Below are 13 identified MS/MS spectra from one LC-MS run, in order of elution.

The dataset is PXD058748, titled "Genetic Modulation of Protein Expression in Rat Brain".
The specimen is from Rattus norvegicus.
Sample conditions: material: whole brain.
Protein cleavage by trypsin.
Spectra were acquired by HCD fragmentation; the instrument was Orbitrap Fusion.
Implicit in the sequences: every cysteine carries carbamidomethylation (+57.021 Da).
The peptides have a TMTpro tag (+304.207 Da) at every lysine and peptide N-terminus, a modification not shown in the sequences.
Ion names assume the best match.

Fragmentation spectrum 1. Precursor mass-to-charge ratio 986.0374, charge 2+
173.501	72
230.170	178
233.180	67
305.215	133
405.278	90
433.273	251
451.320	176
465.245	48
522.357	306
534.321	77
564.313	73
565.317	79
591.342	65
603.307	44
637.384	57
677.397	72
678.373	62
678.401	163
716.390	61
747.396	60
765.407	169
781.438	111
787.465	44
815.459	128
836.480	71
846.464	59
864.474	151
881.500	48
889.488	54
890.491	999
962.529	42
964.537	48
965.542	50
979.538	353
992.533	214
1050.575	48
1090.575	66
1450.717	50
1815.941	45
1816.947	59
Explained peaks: 305.215 = whole tag, 405.278 = a1, 433.273 = b1, 451.320 = y1, 522.357 = y2, 534.321 = b2, 591.342 = b3, 637.384 = y3, 678.373 = b4, 747.396 = b5-18, 765.407 = b5, 781.438 = y5, 836.480 = a6, 846.464 = b6-18, 864.474 = b6, 964.537 = a7, 965.542 = a7 isotope, 979.538 = y7, 992.533 = b7, 1090.575 = y8-17
Proposed peptide: QTGSSVQPTGSDAK 99%

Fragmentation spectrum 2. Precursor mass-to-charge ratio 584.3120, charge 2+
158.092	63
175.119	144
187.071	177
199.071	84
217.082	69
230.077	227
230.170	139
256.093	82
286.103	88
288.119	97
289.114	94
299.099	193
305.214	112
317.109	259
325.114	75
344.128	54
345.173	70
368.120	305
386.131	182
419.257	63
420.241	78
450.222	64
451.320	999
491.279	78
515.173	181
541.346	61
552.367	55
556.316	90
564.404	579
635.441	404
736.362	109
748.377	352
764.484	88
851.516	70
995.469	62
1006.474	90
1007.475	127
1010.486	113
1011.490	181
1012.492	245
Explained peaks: 158.092 = y1-17, 175.119 = y1, 305.214 = whole tag, 420.241 = b1, 491.279 = b2, 736.362 = b4, 748.377 = y7
Proposed peptide: DAMNLSGR 90%

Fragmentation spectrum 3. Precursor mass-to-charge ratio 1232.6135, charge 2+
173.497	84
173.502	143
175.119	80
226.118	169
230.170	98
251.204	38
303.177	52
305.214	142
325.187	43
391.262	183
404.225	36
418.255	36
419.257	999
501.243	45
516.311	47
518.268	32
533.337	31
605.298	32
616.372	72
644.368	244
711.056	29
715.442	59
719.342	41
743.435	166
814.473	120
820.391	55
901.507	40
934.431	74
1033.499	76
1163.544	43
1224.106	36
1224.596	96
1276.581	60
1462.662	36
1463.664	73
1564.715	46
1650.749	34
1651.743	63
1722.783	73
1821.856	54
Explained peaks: 175.119 = y1, 226.118 = internal-PQ, 303.177 = y2, 305.214 = whole tag, 325.187 = internal-PQV, 391.262 = a1, 404.225 = y3, 419.257 = b1, 501.243 = y4-17, 516.311 = b2, 518.268 = y4, 605.298 = y5, 616.372 = a3, 644.368 = b3, 715.442 = a4, 719.342 = y6, 743.435 = b4, 814.473 = b5, 820.391 = y7, 901.507 = b6, 934.431 = y8, 1033.499 = y9, 1224.106 = prec-17^2, 1276.581 = y11, 1462.662 = y12, 1650.749 = y14, 1651.743 = y14 isotope
Proposed peptide: NPQVASTWNEVNTNSNTQR 99%

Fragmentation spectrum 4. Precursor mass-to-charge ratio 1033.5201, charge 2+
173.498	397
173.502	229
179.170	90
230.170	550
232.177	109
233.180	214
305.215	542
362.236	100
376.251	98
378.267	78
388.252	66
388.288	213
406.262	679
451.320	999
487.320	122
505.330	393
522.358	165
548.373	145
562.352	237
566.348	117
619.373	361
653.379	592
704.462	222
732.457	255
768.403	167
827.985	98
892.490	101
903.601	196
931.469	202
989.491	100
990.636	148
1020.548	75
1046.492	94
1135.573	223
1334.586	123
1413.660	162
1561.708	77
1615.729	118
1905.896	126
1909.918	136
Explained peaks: 305.215 = whole tag, 378.267 = a1, 406.262 = b1, 451.320 = y1, 487.320 = b2-18, 505.330 = b2, 562.352 = b3, 566.348 = y2, 619.373 = b4, 653.379 = y3, 704.462 = a5, 732.457 = b5, 768.403 = y4, 892.490 = b6, 931.469 = y5, 1020.548 = b7, 1046.492 = y6, 1135.573 = b8, 1334.586 = y8, 1413.660 = b10, 1561.708 = y11, 1615.729 = b12
Proposed peptide: TVGGICQDYDSDK 99%

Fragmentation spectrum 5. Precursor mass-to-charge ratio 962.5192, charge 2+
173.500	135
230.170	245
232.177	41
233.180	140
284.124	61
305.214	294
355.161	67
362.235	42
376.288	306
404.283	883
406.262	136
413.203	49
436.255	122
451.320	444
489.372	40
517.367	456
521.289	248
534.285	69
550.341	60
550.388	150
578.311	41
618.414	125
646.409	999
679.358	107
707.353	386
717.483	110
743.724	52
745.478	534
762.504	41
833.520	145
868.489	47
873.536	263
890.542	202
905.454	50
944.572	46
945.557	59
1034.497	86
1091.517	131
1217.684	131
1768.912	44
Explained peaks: 284.124 = internal-GEP, 305.214 = whole tag, 406.262 = b1, 451.320 = y1, 521.289 = b2, 550.388 = y2, 578.311 = b3, 679.358 = a4, 707.353 = b4, 833.520 = y4, 890.542 = y5, 905.454 = b6, 1034.497 = b7, 1091.517 = b8, 1217.684 = y8
Proposed peptide: TDGEPTEGPWVK 99%

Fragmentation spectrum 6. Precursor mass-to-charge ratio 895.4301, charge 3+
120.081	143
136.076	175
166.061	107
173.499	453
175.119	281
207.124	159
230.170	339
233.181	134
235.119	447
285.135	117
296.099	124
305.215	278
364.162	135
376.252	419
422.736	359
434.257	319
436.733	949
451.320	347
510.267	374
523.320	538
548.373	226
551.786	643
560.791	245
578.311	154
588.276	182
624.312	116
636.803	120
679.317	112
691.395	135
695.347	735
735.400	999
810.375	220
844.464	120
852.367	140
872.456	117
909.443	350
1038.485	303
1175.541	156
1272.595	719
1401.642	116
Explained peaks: 120.081 = Imm-F, 136.076 = Imm-Y, 175.119 = y1, 207.124 = internal-PH-28, 235.119 = internal-PH, 285.135 = internal-HF, 305.215 = whole tag, 364.162 = internal-EPH, 376.252 = b1, 436.733 = b5^2, 510.267 = b6^2, 523.320 = b2, 551.786 = b7-18^2, 560.791 = b7^2, 588.276 = y10^2, 624.312 = y5, 636.803 = y11^2, 695.347 = y6, 735.400 = b4, 810.375 = y7, 844.464 = a5, 872.456 = b5, 909.443 = y8, 1038.485 = y9, 1175.541 = y10, 1272.595 = y11, 1401.642 = y12
Proposed peptide: AFPDHFTYEPHEVDATQGYR 99%

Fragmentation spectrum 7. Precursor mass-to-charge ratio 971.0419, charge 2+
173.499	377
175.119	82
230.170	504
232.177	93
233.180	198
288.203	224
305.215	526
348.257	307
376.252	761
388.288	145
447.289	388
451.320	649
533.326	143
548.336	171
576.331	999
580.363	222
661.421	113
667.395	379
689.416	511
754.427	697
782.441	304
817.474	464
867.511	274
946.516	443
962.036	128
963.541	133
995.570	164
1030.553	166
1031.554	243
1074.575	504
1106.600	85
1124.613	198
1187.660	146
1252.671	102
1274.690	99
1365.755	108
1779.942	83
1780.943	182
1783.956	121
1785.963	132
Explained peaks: 305.215 = whole tag, 348.257 = a1, 376.252 = b1, 447.289 = b2, 451.320 = y1, 548.336 = a3, 576.331 = b3, 580.363 = y2, 661.421 = a4, 667.395 = y3, 689.416 = b4, 754.427 = y4, 817.474 = b5, 867.511 = y5, 946.516 = b6, 962.036 = prec-18^2, 995.570 = y6, 1074.575 = b7, 1106.600 = y7-18, 1124.613 = y7, 1187.660 = b8, 1252.671 = y8, 1274.690 = b9, 1365.755 = y9
Proposed peptide: AAELQEQLSSEK 99%

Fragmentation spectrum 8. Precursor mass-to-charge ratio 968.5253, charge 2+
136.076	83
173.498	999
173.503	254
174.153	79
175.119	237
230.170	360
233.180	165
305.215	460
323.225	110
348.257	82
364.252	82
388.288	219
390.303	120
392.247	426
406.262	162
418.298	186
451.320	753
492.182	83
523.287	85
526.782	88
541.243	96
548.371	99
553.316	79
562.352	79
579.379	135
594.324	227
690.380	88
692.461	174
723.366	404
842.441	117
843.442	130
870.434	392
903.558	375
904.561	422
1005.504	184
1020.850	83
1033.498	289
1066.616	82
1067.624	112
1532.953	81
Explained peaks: 136.076 = Imm-Y, 305.215 = whole tag, 364.252 = a1, 392.247 = b1, 451.320 = y1, 523.287 = b2, 562.352 = y2-17, 579.379 = y2, 594.324 = b3, 692.461 = y3, 723.366 = b4, 842.441 = a5, 870.434 = b5, 903.558 = y5, 904.561 = y5 isotope, 1005.504 = a6, 1033.498 = b6, 1066.616 = y6
Proposed peptide: SMAEFYPNLQK 99%

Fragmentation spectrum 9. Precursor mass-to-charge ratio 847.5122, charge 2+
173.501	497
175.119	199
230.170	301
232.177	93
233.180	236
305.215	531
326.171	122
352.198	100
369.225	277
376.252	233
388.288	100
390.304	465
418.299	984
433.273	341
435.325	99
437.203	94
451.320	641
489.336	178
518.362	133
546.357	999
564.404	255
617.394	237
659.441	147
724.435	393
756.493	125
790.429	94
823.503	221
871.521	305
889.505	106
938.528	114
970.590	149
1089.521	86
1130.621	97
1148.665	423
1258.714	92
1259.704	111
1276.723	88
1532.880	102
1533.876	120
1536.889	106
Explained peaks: 305.215 = whole tag, 326.171 = internal-PLD, 390.304 = a1, 418.299 = b1, 451.320 = y1, 518.362 = a2, 546.357 = b2, 564.404 = y2, 724.435 = y3, 756.493 = b4, 823.503 = y4, 871.521 = b5, 938.528 = y5, 970.590 = b6, 1130.621 = b7, 1148.665 = y7, 1258.714 = y8-18, 1259.704 = y8-17, 1276.723 = y8
Proposed peptide: IQPLDVCIK 99%

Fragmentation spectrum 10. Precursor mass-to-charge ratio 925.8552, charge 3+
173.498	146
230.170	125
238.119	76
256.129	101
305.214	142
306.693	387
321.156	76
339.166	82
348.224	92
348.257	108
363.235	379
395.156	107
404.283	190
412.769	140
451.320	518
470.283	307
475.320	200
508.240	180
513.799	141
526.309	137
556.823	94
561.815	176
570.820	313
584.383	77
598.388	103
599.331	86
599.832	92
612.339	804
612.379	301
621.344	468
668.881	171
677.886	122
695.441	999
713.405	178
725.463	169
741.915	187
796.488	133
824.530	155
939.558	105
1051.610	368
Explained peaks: 238.119 = internal-PGT-18, 256.129 = internal-PGT, 305.214 = whole tag, 306.693 = b3^2, 348.224 = y3^2, 363.235 = b4^2, 404.283 = b1, 412.769 = b5^2, 451.320 = y1, 470.283 = b6^2, 475.320 = b2, 513.799 = b7^2, 526.309 = y7^2, 561.815 = b8-18^2, 570.820 = b8^2, 584.383 = a3, 598.388 = y2, 612.339 = b9-18^2, 612.379 = b3, 621.344 = b9^2, 668.881 = b10-18^2, 677.886 = b10^2, 695.441 = y3, 713.405 = b11^2, 725.463 = b4, 741.915 = b12^2, 796.488 = y4, 824.530 = b5, 939.558 = b6, 1051.610 = y7
Proposed peptide: VAHLVDSNTLAGLEPGTTPFK 99%

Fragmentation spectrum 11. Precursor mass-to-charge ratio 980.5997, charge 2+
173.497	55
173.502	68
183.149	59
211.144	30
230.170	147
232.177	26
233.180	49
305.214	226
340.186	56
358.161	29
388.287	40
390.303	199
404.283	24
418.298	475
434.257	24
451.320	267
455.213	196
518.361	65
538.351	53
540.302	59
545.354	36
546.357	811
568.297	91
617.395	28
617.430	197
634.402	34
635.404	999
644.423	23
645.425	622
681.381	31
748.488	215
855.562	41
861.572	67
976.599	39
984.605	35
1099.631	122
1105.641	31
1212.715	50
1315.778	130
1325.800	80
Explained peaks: 183.149 = internal-PI-28, 211.144 = internal-PI, 305.214 = whole tag, 340.186 = internal-PIE, 358.161 = internal-IED, 390.303 = a1, 418.298 = b1, 451.320 = y1, 455.213 = internal-PIED, 518.361 = a2, 538.351 = y2, 546.357 = b2, 568.297 = internal-PIEDI, 617.395 = y3-18, 617.430 = a3, 635.404 = y3, 645.425 = b3, 681.381 = internal-PIEDIL, 748.488 = y4, 855.562 = b5, 861.572 = y5, 976.599 = y6, 984.605 = b6, 1099.631 = b7, 1105.641 = y7, 1212.715 = b8, 1315.778 = y9, 1325.800 = b9
Proposed peptide: IQVPIEDILPSK 99%

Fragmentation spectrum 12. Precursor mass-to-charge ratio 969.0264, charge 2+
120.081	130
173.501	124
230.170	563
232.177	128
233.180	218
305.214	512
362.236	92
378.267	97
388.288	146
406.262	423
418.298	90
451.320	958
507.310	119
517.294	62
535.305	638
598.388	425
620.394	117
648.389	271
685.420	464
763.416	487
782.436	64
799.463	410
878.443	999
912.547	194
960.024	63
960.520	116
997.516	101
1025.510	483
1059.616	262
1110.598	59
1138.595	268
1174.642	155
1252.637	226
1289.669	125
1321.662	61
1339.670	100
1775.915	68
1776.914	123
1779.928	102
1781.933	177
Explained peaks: 120.081 = Imm-F, 305.214 = whole tag, 378.267 = a1, 406.262 = b1, 451.320 = y1, 507.310 = a2, 517.294 = b2-18, 535.305 = b2, 598.388 = y2, 620.394 = a3, 648.389 = b3, 685.420 = y3, 763.416 = b4, 782.436 = y4-17, 799.463 = y4, 878.443 = b5, 912.547 = y5, 960.024 = prec-18^2, 960.520 = prec-17^2, 997.516 = a6, 1025.510 = b6, 1059.616 = y6, 1110.598 = a7, 1138.595 = b7, 1174.642 = y7, 1252.637 = b8, 1289.669 = y8, 1321.662 = b9-18, 1339.670 = b9
Proposed peptide: TEIDDFLNSFK 99%

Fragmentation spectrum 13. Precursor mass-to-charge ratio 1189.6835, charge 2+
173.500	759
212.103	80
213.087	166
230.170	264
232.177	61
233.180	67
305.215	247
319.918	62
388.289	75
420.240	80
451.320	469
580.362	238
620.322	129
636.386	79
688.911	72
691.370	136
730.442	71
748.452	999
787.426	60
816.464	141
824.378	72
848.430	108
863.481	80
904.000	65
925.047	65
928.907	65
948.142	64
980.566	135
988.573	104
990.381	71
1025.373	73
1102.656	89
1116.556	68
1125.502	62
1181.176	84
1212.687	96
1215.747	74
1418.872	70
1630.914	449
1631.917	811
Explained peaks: 213.087 = internal-DP, 305.215 = whole tag, 420.240 = b1, 451.320 = y1, 580.362 = y2, 636.386 = b9^2, 691.370 = b3, 730.442 = y4-18, 748.452 = y4, 787.426 = b4-17, 863.481 = y5, 988.573 = b6, 1181.176 = prec-17^2, 1630.914 = b12, 1631.917 = b12 isotope
Proposed peptide: DRDLAILLGMLDPAEK 99%